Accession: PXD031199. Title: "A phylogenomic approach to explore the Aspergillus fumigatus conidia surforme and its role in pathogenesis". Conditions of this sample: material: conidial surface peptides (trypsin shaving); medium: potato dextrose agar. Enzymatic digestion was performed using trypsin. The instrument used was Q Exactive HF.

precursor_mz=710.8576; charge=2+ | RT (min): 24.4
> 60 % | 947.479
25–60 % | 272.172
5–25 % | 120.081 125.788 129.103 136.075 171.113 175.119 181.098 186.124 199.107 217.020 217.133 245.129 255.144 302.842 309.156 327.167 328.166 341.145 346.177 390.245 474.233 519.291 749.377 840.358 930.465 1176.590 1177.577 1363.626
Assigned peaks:
  175.119 y1 +R
  390.245 y3 +SK
  519.291 y4 +E
  749.377 y6 +TE
  947.479 y8 +PT
  1176.590 y10 +TQ
  245.129 b2 +FP
  346.177 b3 +T
  474.233 b4 +Q
  930.465 y8-NH3
  328.166 b3-H2O
  217.133 a2
  171.113 internal PT-CO
  181.098 internal PT-H2O
  199.107 internal PT
  309.156 internal PTQ-H2O
  327.167 internal PTQ
  120.081 imm(F)
First choice: FPTQPTTEESKR
Estimated confidence: 0.99
PTMs: none
Elemental formula: C61H97N17O22
Calculated monoisotopic mass: 1419.6994 Da
Precursor error: +0.9 ppm
Share of listed intensity explained: 72%
Peptide ends: one end was not made by the enzyme
Stretches of unproven order: F1-P2, P5-T6, T7-E8, S10-K11